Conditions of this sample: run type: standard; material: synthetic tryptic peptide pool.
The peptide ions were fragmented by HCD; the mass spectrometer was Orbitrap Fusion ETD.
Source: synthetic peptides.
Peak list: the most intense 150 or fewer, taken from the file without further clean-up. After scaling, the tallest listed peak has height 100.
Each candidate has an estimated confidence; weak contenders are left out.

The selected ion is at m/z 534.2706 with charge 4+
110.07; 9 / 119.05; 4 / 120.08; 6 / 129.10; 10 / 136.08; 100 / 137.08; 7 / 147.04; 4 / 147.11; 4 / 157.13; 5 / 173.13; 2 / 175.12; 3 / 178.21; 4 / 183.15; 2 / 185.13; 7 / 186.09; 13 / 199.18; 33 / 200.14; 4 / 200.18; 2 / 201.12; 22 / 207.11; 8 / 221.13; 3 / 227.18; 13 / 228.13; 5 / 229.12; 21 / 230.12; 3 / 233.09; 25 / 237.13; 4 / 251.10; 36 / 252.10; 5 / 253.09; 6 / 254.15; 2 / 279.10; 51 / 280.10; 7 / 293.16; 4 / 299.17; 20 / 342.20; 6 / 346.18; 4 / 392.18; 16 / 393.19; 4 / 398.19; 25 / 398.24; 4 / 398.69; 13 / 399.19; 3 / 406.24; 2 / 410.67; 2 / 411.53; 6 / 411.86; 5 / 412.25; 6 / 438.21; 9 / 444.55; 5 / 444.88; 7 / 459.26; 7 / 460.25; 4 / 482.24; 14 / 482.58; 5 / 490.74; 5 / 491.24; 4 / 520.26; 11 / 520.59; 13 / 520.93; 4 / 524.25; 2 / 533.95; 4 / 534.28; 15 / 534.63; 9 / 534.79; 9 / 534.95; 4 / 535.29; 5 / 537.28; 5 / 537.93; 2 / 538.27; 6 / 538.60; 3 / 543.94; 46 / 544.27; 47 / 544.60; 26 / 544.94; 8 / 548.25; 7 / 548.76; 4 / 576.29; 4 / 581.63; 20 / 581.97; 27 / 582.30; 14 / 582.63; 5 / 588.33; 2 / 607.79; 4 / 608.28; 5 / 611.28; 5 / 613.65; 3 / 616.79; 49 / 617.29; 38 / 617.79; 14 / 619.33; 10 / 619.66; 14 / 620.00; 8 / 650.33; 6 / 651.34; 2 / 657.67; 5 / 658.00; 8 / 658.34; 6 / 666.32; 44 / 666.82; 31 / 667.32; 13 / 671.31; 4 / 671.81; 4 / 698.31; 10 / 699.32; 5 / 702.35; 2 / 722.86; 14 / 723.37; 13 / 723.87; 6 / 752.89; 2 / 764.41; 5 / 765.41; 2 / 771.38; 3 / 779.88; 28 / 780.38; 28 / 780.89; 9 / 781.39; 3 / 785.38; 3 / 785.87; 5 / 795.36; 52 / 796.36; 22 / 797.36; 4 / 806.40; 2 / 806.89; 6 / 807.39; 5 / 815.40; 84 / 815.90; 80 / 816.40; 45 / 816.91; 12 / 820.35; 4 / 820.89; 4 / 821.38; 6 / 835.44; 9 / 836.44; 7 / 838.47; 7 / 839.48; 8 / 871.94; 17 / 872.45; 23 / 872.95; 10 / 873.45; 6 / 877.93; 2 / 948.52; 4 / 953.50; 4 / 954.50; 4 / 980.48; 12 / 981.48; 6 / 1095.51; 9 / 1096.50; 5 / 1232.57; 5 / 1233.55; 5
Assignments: y1 +R = 175.12 | y4 +GSY = 482.24 | y5 +E = 611.28 | y6 +S = 698.31 | y7 +P = 795.36 | y7^2+ = 398.19 | y9 +GK = 980.48 | y9^2+ = 490.74 | y10 +D = 1095.51 | y11 +H = 1232.57 | y11^2+ = 616.79 | y11^3+ = 411.53 | y12^2+ +V = 666.32 | y12^3+ = 444.55 | y13^2+ +I = 722.86 | y14^2+ +N = 779.88 | y14^3+ = 520.26 | y15^2+ +A = 815.40 | y15^3+ = 543.94 | y16^2+ +I = 871.94 | y16^3+ = 581.63 | y17^3+ +L = 619.33 | y18^3+ +D = 657.67 | b2 +YD = 279.10 | b3 +L = 392.18 | y14-NH3^2+ = 771.38 | y15-H2O^2+ = 806.40 | y15-NH3^2+ = 806.89 | a2 = 251.10 | internal-IA-CO = 157.13 | internal-IA = 185.13 | internal-AN = 186.09 | internal-LI-CO = 199.18 | internal-NI-CO = 200.14 | internal-DL-CO = 201.12 | internal-LI = 227.18 | internal-NI = 228.13 | internal-DL = 229.12 | internal-VH = 237.13 | internal-HD = 253.09 | internal-IAN = 299.17 | internal-DLI = 342.20 | internal-ANIV = 398.24 | internal-LIAN = 412.25 | internal-HDGK = 438.21 | immonium H = 110.07 | immonium Y = 136.08 | immonium Y M+1 = 137.08 | internal-LI-CO M+1 = 200.18 | internal-DL M+1 = 230.12 | a2 M+1 = 252.10 | b2 M+1 = 280.10 | b3 M+1 = 393.19 | y7^2+ M+1 = 398.69 | y7^2+ M+2 = 399.19 | y11^3+ M+1 = 411.86 | y12^3+ M+1 = 444.88 | y9^2+ M+1 = 491.24 | y14^3+ M+1 = 520.59 | y14^3+ M+2 = 520.93 | y15^3+ M+1 = 544.27 | y15^3+ M+2 = 544.60 | y15^3+ M+3 = 544.94 | y16^3+ M+1 = 581.97 | y16^3+ M+2 = 582.30 | y16^3+ M+3 = 582.63 | y11^2+ M+1 = 617.29 | y11^2+ M+2 = 617.79 | y17^3+ M+1 = 619.66 | y17^3+ M+2 = 620.00 | y18^3+ M+1 = 658.00 | y18^3+ M+2 = 658.34 | y12^2+ M+1 = 666.82 | y12^2+ M+2 = 667.32 | y6 M+1 = 699.32 | y13^2+ M+1 = 723.37 | y13^2+ M+2 = 723.87 | y14^2+ M+1 = 780.38 | y14^2+ M+2 = 780.89 | y14^2+ M+3 = 781.39 | y7 M+1 = 796.36 | y7 M+2 = 797.36 | y15-NH3^2+ M+1 = 807.39 | y15^2+ M+1 = 815.90 | y15^2+ M+2 = 816.40 | y15^2+ M+3 = 816.91 | y16^2+ M+1 = 872.45 | y16^2+ M+2 = 872.95 | y16^2+ M+3 = 873.45 | y9 M+1 = 981.48 | y10 M+1 = 1096.50 | y11 M+1 = 1233.55
Putative peptide: YDLIANIVHDGKPSEGSYR
Confidence: 0.99
Modifications: none
Chemical formula: C94H144N26O31
Calculated monoisotopic mass: 2133.0491 Da
Explained intensity: 84%
Cleavages seen: 15 of 18
Termini: one end was not made by the enzyme